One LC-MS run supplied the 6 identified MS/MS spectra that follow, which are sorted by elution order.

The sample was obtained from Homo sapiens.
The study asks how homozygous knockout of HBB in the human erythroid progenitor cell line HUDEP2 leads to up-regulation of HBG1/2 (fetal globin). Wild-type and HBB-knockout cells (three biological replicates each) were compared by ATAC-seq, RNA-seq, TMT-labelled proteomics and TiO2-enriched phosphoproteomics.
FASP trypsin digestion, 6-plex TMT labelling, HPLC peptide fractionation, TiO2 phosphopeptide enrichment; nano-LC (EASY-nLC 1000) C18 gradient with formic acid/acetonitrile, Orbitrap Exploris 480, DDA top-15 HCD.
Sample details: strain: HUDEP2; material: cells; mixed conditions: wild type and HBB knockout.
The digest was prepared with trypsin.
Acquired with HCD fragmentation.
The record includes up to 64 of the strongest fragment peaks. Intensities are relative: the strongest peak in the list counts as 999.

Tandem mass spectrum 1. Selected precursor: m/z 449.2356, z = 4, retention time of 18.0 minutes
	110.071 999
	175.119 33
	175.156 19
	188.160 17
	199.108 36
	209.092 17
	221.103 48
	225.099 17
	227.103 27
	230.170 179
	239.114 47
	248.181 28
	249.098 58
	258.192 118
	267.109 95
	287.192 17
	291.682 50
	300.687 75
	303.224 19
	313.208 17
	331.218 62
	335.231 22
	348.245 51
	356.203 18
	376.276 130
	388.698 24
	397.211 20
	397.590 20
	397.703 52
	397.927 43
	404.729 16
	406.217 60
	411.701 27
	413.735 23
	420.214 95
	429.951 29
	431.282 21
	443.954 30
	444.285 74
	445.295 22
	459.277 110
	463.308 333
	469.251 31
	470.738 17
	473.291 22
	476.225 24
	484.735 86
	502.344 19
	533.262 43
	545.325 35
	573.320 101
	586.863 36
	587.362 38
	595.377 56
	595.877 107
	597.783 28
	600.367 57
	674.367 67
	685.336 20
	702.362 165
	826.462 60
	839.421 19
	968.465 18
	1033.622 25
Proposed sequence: [TMT6plex]-TQNEHEPEHSK[TMT6plex] (almost certain)
Mods: a TMT 6/10/11-plex tag on the N-terminus and a TMT 6/10/11-plex tag on K11 | Intensity explained: 76% | Bonds covered: 10 of 10 | Species: Homo sapiens
Peak identities:
	110.071 999 (imm. H)
	175.119 33 (unknown)
	175.156 19 (unknown)
	188.160 17 (unknown)
	199.108 36 (int(EP-CO))
	209.092 17 (int(EP-H2O))
	221.103 48 (unknown)
	225.099 17 (int(HS))
	227.103 27 (int(EP))
	230.170 179 (tag ion)
	239.114 47 (int(EH-CO))
	248.181 28 (unknown)
	249.098 58 (int(EH-H2O))
	258.192 118 (unknown)
	267.109 95 (int(EH))
	287.192 17 (unknown)
	291.682 50 (y3-H2O++)
	300.687 75 (y3++)
	303.224 19 (a1)
	313.208 17 (unknown)
	331.218 62 (b1)
	335.231 22 (unknown)
	348.245 51 (unknown)
	356.203 18 (y4-H2O++)
	376.276 130 (y1)
	388.698 24 (unknown)
	397.211 20 (unknown)
	397.590 20 (unknown)
	397.703 52 (unknown)
	397.927 43 (unknown)
	404.729 16 (y5-H2O++)
	406.217 60 (unknown)
	411.701 27 (b5-NH3++)
	413.735 23 (y5++)
	420.214 95 (b5++)
	429.951 29 (unknown)
	431.282 21 (a2)
	443.954 30 (unknown)
	444.285 74 (unknown)
	445.295 22 (y2-H2O)
	459.277 110 (b2)
	463.308 333 (y2)
	469.251 31 (y6-H2O++)
	470.738 17 (unknown)
	473.291 22 (unknown)
	476.225 24 (b6-NH3++)
	484.735 86 (b6++)
	502.344 19 (unknown)
	533.262 43 (b7++)
	545.325 35 (a3)
	573.320 101 (b3)
	586.863 36 (unknown)
	587.362 38 (unknown)
	595.377 56 (unknown)
	595.877 107 (unknown)
	597.783 28 (b8++)
	600.367 57 (y3)
	674.367 67 (a4)
	685.336 20 (b4-NH3)
	702.362 165 (b4)
	826.462 60 (y5)
	839.421 19 (b5)
	968.465 18 (b6)
	1033.622 25 (unknown)

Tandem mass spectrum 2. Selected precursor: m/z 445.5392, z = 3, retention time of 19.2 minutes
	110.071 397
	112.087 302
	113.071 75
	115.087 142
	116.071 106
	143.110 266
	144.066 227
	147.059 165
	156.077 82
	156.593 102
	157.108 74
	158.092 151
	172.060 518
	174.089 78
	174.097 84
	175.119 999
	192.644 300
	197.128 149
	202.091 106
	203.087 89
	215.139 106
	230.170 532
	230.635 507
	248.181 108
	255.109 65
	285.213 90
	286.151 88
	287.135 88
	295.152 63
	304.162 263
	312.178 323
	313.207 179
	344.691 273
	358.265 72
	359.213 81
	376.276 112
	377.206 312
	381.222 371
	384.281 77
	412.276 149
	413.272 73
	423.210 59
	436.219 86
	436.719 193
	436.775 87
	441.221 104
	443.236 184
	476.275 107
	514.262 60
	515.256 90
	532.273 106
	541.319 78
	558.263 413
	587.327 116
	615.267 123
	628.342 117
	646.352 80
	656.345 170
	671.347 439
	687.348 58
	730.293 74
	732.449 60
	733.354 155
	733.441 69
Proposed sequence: [+229.1629]-M[+15.9949]VEDC[+71.0371]EHR (highly likely)
Species: Homo sapiens
Peak identities:
	110.071 397 (imm. H)
	112.087 302 (imm. R-NH3)
	113.071 75 (unknown)
	115.087 142 (unknown)
	116.071 106 (unknown)
	143.110 266 (unknown)
	144.066 227 (unknown)
	147.059 165 (unknown)
	156.077 82 (unknown)
	156.593 102 (y2++)
	157.108 74 (y1-H2O)
	158.092 151 (y1-NH3)
	172.060 518 (unknown)
	174.089 78 (unknown)
	174.097 84 (unknown)
	175.119 999 (y1)
	192.644 300 (unknown)
	197.128 149 (unknown)
	202.091 106 (unknown)
	203.087 89 (unknown)
	215.139 106 (unknown)
	230.170 532 (tag ion)
	230.635 507 (unknown)
	248.181 108 (unknown)
	255.109 65 (unknown)
	285.213 90 (unknown)
	286.151 88 (unknown)
	287.135 88 (unknown)
	295.152 63 (y2-NH3)
	304.162 263 (unknown)
	312.178 323 (y2)
	313.207 179 (unknown)
	344.691 273 (unknown)
	358.265 72 (unknown)
	359.213 81 (unknown)
	376.276 112 (unknown)
	377.206 312 (b1)
	381.222 371 (unknown)
	384.281 77 (unknown)
	412.276 149 (b2-CH4SO)
	413.272 73 (unknown)
	423.210 59 (y3-H2O)
	436.219 86 (unknown)
	436.719 193 (unknown)
	436.775 87 (unknown)
	441.221 104 (y3)
	443.236 184 (unknown)
	476.275 107 (b2)
	514.262 60 (unknown)
	515.256 90 (unknown)
	532.273 106 (unknown)
	541.319 78 (b3-CH4SO)
	558.263 413 (unknown)
	587.327 116 (unknown)
	615.267 123 (y4)
	628.342 117 (unknown)
	646.352 80 (unknown)
	656.345 170 (b4-CH4SO)
	671.347 439 (unknown)
	687.348 58 (unknown)
	730.293 74 (y5)
	732.449 60 (unknown)
	733.354 155 (unknown)
	733.441 69 (unknown)

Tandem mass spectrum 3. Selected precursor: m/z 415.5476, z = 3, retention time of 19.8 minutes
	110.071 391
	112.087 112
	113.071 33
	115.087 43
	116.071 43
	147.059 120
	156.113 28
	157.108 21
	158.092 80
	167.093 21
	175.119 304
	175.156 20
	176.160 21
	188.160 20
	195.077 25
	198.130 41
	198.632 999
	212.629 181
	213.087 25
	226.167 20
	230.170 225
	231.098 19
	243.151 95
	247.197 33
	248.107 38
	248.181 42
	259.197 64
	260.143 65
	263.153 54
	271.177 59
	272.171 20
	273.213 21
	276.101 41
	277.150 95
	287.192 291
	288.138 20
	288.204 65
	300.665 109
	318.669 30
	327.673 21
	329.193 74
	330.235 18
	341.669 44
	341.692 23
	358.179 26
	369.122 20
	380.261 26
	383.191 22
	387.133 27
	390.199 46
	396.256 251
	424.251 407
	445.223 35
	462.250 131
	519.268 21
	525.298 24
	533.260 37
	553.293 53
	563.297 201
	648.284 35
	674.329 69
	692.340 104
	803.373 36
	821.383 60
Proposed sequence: [+229.1629]-GHEETC[+71.0371]IR (highly likely)
Species: Homo sapiens
Peak identities:
	110.071 391 (imm. H)
	112.087 112 (imm. R-NH3)
	113.071 33 (unknown)
	115.087 43 (unknown)
	116.071 43 (unknown)
	147.059 120 (unknown)
	156.113 28 (unknown)
	157.108 21 (y1-H2O)
	158.092 80 (y1-NH3)
	167.093 21 (unknown)
	175.119 304 (y1)
	175.156 20 (unknown)
	176.160 21 (unknown)
	188.160 20 (unknown)
	195.077 25 (unknown)
	198.130 41 (unknown)
	198.632 999 (unknown)
	212.629 181 (b2++)
	213.087 25 (int(ET-H2O))
	226.167 20 (unknown)
	230.170 225 (tag ion)
	231.098 19 (int(ET))
	243.151 95 (unknown)
	247.197 33 (unknown)
	248.107 38 (int(TC[+71.0371]-CO))
	248.181 42 (unknown)
	259.197 64 (a1)
	260.143 65 (int(C[+71.0371]I-CO))
	263.153 54 (unknown)
	271.177 59 (y2-NH3)
	272.171 20 (unknown)
	273.213 21 (unknown)
	276.101 41 (int(TC[+71.0371]))
	277.150 95 (b3++)
	287.192 291 (b1)
	288.138 20 (int(C[+71.0371]I))
	288.204 65 (y2)
	300.665 109 (unknown)
	318.669 30 (unknown)
	327.673 21 (unknown)
	329.193 74 (unknown)
	330.235 18 (unknown)
	341.669 44 (b4++)
	341.692 23 (unknown)
	358.179 26 (unknown)
	369.122 20 (unknown)
	380.261 26 (unknown)
	383.191 22 (b5-H2O++)
	387.133 27 (unknown)
	390.199 46 (unknown)
	396.256 251 (a2)
	424.251 407 (b2)
	445.223 35 (y3-NH3)
	462.250 131 (y3)
	519.268 21 (unknown)
	525.298 24 (a3)
	533.260 37 (unknown)
	553.293 53 (b3)
	563.297 201 (y4)
	648.284 35 (unknown)
	674.329 69 (y5-H2O)
	692.340 104 (y5)
	803.373 36 (y6-H2O)
	821.383 60 (y6)

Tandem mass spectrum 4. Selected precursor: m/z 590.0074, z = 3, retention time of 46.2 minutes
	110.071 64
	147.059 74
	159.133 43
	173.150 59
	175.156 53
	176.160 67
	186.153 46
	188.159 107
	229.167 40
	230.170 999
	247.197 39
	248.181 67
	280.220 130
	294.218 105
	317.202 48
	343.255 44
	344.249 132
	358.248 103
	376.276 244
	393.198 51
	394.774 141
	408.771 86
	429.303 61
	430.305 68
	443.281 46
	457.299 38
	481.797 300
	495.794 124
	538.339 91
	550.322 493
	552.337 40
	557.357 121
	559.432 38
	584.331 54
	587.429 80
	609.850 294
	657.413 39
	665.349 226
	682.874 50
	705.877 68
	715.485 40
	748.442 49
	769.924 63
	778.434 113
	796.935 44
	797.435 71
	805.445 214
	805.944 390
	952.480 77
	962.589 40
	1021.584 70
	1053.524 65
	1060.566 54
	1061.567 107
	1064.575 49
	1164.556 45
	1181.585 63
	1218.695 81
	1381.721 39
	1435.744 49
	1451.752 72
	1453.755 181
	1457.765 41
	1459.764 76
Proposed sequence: [+229.1629]-K[+229.1629]QTC[+71.0371]LDC[+71.0371]K[+229.1629] (highly likely)
Species: Homo sapiens
Peak identities:
	110.071 64 (unknown)
	147.059 74 (unknown)
	159.133 43 (unknown)
	173.150 59 (unknown)
	175.156 53 (unknown)
	176.160 67 (unknown)
	186.153 46 (unknown)
	188.159 107 (unknown)
	229.167 40 (unknown)
	230.170 999 (tag ion)
	247.197 39 (unknown)
	248.181 67 (unknown)
	280.220 130 (unknown)
	294.218 105 (b1++)
	317.202 48 (unknown)
	343.255 44 (unknown)
	344.249 132 (unknown)
	358.248 103 (b2++)
	376.276 244 (y1)
	393.198 51 (unknown)
	394.774 141 (unknown)
	408.771 86 (b3++)
	429.303 61 (unknown)
	430.305 68 (unknown)
	443.281 46 (unknown)
	457.299 38 (unknown)
	481.797 300 (unknown)
	495.794 124 (b4++)
	538.339 91 (unknown)
	550.322 493 (y2)
	552.337 40 (b5++)
	557.357 121 (unknown)
	559.432 38 (a1)
	584.331 54 (precursor-NH3+++)
	587.429 80 (b1)
	609.850 294 (b6++)
	657.413 39 (unknown)
	665.349 226 (y3)
	682.874 50 (unknown)
	705.877 68 (unknown)
	715.485 40 (b2)
	748.442 49 (unknown)
	769.924 63 (unknown)
	778.434 113 (y4)
	796.935 44 (unknown)
	797.435 71 (unknown)
	805.445 214 (unknown)
	805.944 390 (unknown)
	952.480 77 (y5)
	962.589 40 (unknown)
	1021.584 70 (unknown)
	1053.524 65 (y6)
	1060.566 54 (unknown)
	1061.567 107 (unknown)
	1064.575 49 (unknown)
	1164.556 45 (y7-NH3)
	1181.585 63 (y7)
	1218.695 81 (b6)
	1381.721 39 (unknown)
	1435.744 49 (unknown)
	1451.752 72 (unknown)
	1453.755 181 (unknown)
	1457.765 41 (unknown)
	1459.764 76 (unknown)

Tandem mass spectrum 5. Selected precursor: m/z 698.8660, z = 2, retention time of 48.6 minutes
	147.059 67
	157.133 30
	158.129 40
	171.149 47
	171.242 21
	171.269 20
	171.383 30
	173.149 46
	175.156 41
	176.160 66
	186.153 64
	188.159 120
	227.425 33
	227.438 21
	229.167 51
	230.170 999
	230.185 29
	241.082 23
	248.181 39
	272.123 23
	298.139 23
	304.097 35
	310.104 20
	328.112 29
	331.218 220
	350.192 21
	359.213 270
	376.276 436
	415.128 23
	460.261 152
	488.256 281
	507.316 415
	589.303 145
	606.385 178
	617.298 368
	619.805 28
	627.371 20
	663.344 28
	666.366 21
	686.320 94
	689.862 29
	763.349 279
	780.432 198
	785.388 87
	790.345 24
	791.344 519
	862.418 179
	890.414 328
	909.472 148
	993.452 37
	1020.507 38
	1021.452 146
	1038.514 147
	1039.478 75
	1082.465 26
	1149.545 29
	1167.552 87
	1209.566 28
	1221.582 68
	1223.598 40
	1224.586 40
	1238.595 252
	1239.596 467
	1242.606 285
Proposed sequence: [+229.1629]-EEEC[+71.0371]VMK[+229.1629] (highly likely)
Species: Homo sapiens
Peak identities:
	147.059 67 (unknown)
	157.133 30 (unknown)
	158.129 40 (unknown)
	171.149 47 (unknown)
	171.242 21 (unknown)
	171.269 20 (unknown)
	171.383 30 (unknown)
	173.149 46 (unknown)
	175.156 41 (unknown)
	176.160 66 (unknown)
	186.153 64 (unknown)
	188.159 120 (unknown)
	227.425 33 (unknown)
	227.438 21 (unknown)
	229.167 51 (unknown)
	230.170 999 (tag ion)
	230.185 29 (unknown)
	241.082 23 (unknown)
	248.181 39 (unknown)
	272.123 23 (unknown)
	298.139 23 (unknown)
	304.097 35 (int(EC[+71.0371]))
	310.104 20 (unknown)
	328.112 29 (unknown)
	331.218 220 (a1)
	350.192 21 (unknown)
	359.213 270 (b1)
	376.276 436 (y1)
	415.128 23 (unknown)
	460.261 152 (a2)
	488.256 281 (b2)
	507.316 415 (y2)
	589.303 145 (a3)
	606.385 178 (y3)
	617.298 368 (b3)
	619.805 28 (unknown)
	627.371 20 (unknown)
	663.344 28 (unknown)
	666.366 21 (unknown)
	686.320 94 (unknown)
	689.862 29 (precursor-H2O++)
	763.349 279 (a4)
	780.432 198 (y4)
	785.388 87 (unknown)
	790.345 24 (unknown)
	791.344 519 (b4)
	862.418 179 (a5)
	890.414 328 (b5)
	909.472 148 (y5)
	993.452 37 (a6)
	1020.507 38 (y6-H2O)
	1021.452 146 (b6)
	1038.514 147 (y6)
	1039.478 75 (unknown)
	1082.465 26 (unknown)
	1149.545 29 (unknown)
	1167.552 87 (unknown)
	1209.566 28 (unknown)
	1221.582 68 (unknown)
	1223.598 40 (unknown)
	1224.586 40 (unknown)
	1238.595 252 (unknown)
	1239.596 467 (unknown)
	1242.606 285 (unknown)

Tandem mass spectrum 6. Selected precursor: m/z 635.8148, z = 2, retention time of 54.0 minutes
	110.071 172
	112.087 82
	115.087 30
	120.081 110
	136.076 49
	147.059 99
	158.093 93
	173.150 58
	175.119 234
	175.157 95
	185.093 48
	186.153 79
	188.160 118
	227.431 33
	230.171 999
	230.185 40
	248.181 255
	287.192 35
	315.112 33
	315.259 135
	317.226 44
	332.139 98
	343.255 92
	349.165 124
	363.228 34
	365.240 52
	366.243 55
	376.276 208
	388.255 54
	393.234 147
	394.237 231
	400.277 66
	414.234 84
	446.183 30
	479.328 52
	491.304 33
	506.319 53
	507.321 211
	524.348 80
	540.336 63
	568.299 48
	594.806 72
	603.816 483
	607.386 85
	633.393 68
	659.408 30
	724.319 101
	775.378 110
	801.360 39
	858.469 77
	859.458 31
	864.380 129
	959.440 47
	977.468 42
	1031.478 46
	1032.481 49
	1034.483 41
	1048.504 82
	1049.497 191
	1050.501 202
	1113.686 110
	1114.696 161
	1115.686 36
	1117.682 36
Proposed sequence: [+229.1629]-LGM[+15.9949]GFGNC[+71.0371]R (highly likely)
Species: Homo sapiens
Peak identities:
	110.071 172 (unknown)
	112.087 82 (imm. R-NH3)
	115.087 30 (unknown)
	120.081 110 (imm. F)
	136.076 49 (unknown)
	147.059 99 (unknown)
	158.093 93 (y1-NH3)
	173.150 58 (unknown)
	175.119 234 (y1)
	175.157 95 (unknown)
	185.093 48 (unknown)
	186.153 79 (unknown)
	188.160 118 (unknown)
	227.431 33 (unknown)
	230.171 999 (tag ion)
	230.185 40 (unknown)
	248.181 255 (unknown)
	287.192 35 (unknown)
	315.112 33 (unknown)
	315.259 135 (a1)
	317.226 44 (unknown)
	332.139 98 (y2-NH3)
	343.255 92 (b1)
	349.165 124 (y2)
	363.228 34 (unknown)
	365.240 52 (unknown)
	366.243 55 (unknown)
	376.276 208 (unknown)
	388.255 54 (unknown)
	393.234 147 (unknown)
	394.237 231 (unknown)
	400.277 66 (b2)
	414.234 84 (unknown)
	446.183 30 (y3-NH3)
	479.328 52 (unknown)
	491.304 33 (unknown)
	506.319 53 (unknown)
	507.321 211 (unknown)
	524.348 80 (unknown)
	540.336 63 (b4-CH4SO)
	568.299 48 (unknown)
	594.806 72 (unknown)
	603.816 483 (precursor-CH4SO++)
	607.386 85 (unknown)
	633.393 68 (unknown)
	659.408 30 (unknown)
	724.319 101 (y6)
	775.378 110 (unknown)
	801.360 39 (unknown)
	858.469 77 (b7-CH4SO)
	859.458 31 (unknown)
	864.380 129 (y8-CH4SO)
	959.440 47 (unknown)
	977.468 42 (unknown)
	1031.478 46 (unknown)
	1032.481 49 (unknown)
	1034.483 41 (unknown)
	1048.504 82 (unknown)
	1049.497 191 (unknown)
	1050.501 202 (unknown)
	1113.686 110 (unknown)
	1114.696 161 (unknown)
	1115.686 36 (unknown)
	1117.682 36 (unknown)